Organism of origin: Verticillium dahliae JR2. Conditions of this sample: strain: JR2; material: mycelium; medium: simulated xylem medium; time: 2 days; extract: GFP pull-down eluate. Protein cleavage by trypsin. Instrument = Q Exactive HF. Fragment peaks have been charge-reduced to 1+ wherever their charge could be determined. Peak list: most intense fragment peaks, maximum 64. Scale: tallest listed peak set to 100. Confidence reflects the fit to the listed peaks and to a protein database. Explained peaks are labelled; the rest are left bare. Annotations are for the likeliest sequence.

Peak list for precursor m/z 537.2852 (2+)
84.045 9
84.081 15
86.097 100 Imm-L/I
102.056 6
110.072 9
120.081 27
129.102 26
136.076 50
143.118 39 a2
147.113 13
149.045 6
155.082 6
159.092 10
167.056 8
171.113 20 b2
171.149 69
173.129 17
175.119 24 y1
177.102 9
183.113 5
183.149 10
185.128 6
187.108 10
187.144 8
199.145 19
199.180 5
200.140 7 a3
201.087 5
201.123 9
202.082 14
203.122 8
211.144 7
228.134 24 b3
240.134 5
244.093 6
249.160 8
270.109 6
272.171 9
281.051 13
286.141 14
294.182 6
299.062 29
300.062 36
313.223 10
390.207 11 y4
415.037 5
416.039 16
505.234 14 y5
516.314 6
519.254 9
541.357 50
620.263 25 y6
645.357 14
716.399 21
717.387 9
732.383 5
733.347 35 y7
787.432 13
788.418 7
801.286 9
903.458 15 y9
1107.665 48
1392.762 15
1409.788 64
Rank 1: GLGLLDDASGR
Est. probability: 0.99
Mods: none
Elemental formula: C44H76N14O17
Monoisotopic mass: 1072.5513 Da
Mass error: +4.2 ppm
From protein: Tetrapyrrole biosynthesis uroporphyrinogen III synthase domain-containing protein (BJF96_g10021, A0A2J8DHC0)
Protein positions: 249-259
Precursor neutral mass: 1072.556 Da
Order taken from the database: G1-L2, A8-G10